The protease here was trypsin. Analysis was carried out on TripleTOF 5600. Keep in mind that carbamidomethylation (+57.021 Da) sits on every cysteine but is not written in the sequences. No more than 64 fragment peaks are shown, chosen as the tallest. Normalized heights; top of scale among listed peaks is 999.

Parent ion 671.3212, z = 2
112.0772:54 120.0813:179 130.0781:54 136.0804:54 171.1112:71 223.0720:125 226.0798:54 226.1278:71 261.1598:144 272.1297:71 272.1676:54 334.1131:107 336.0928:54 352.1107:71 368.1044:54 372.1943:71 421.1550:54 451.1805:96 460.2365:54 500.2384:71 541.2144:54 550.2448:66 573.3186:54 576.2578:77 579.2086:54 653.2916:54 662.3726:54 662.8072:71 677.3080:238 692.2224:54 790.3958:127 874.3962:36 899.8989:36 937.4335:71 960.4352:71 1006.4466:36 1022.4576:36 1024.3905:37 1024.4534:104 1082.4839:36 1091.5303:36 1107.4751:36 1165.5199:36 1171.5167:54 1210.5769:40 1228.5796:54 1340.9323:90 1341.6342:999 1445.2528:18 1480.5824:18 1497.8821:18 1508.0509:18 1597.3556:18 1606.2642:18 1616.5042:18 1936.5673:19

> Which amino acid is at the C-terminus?
Residue: lysine (K).

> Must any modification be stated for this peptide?
Yes, as follows: oxidation on M5.

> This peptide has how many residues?
12 residues.

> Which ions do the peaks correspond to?
1341.63 -> prec+ | 677.31 -> y6+ | 120.08 -> imm. F | 261.16 -> y2+ | 790.40 -> y7+ | 1024.45 -> y9+ | 576.26 -> y5+ | 171.11 -> b2+ | 372.19 -> y3-H2O+ | 662.81 -> prec-NH3++ | 937.43 -> y8+ | 1171.52 -> y10+ | 1006.45 -> y9-H2O+

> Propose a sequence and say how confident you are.
* IGFSM[Oxidation]ITDAENK | 99%

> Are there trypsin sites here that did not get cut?
Zero.